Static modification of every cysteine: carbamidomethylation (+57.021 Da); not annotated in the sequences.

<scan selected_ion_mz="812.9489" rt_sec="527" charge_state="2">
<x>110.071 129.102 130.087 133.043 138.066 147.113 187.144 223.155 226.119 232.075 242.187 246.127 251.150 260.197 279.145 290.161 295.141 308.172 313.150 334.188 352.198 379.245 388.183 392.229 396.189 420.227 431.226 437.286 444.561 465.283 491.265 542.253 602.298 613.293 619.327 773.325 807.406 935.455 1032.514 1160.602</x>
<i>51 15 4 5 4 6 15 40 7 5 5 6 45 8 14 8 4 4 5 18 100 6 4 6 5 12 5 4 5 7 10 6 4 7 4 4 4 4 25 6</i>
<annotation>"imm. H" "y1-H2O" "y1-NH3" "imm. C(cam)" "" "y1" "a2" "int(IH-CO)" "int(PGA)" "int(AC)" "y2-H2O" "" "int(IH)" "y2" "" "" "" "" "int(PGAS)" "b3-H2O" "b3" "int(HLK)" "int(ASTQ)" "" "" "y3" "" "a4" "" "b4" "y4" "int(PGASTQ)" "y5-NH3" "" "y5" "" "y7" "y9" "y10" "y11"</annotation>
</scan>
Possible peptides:
* TIHLKPGASTQACLK	0.99
Modifications: only the fixed ones
Monoisotopic mass: 1623.8767 Da
Explained intensity: 85%
Bond coverage: 10 of 14
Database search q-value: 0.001
Source protein: Dye-decolorizing peroxidase YfeX (CSKR_106515, A0A419PJB7)
Location: 203-217
Neutral mass: 1623.883 Da
Specificity: one end was not made by the enzyme
Stretches of unproven order: T1-H3, G7-A8, S9-T10

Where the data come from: Species listed for the study: Rattus norvegicus and Clonorchis sinensis. Recorded for this sample: time: adult stage. Protease used: trypsin. What were the spectra measured on? LTQ Orbitrap Elite.